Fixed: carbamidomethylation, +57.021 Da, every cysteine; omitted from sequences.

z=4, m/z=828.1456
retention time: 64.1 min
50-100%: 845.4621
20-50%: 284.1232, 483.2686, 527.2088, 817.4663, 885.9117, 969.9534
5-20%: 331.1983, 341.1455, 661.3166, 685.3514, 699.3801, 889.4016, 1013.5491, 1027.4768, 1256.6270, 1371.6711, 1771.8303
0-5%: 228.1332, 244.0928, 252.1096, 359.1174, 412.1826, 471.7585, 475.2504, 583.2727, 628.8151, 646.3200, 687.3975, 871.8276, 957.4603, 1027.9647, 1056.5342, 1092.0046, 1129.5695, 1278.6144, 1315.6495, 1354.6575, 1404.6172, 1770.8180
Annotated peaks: 244.0928 internal ADG | 284.1232 internal PAD | 331.1983 y(3) | 341.1455 internal PADG | 359.1174 internal DGAD | 412.1826 internal PADGA | 471.7585 b(10)^2 | 475.2504 y(5) | 483.2686 b(5) | 527.2088 internal PADGAD | 628.8151 b(14)^2 | 661.3166 y(7) | 817.4663 a(9) | 845.4621 b(9) | 885.9117 y(17)^2 | 969.9534 y(19)^2 | 1013.5491 b(11) | 1027.4768 y(20)^2 | 1256.6270 b(14) | 1354.6575 b(15)-NH3 | 1371.6711 b(15) | 1770.8180 y(17)
Best match: ASAPRPPPAPADGADPAPVEESEARPDGEGSPSK
Certainty: 0.90
Molecular formula: C139H217N41O53; Intensity explained: 81%; Bonds covered: 10 of 33; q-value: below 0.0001; From protein: Breakpoint cluster region protein (Bcr, Q6PAJ1); Protein's organism: Mus musculus

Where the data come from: Sample species: Mus musculus. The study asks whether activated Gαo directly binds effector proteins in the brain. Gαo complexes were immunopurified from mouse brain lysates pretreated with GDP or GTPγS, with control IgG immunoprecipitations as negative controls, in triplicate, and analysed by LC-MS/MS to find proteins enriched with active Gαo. Sample details: material: whole brain lysate immunoprecipitate; treatment: anti-Gαo IP, GTPγS; dose: 100 µM nucleotide; extract: gel plug in-gel tryptic digest. Digested with trypsin. Measured on Q Exactive Plus.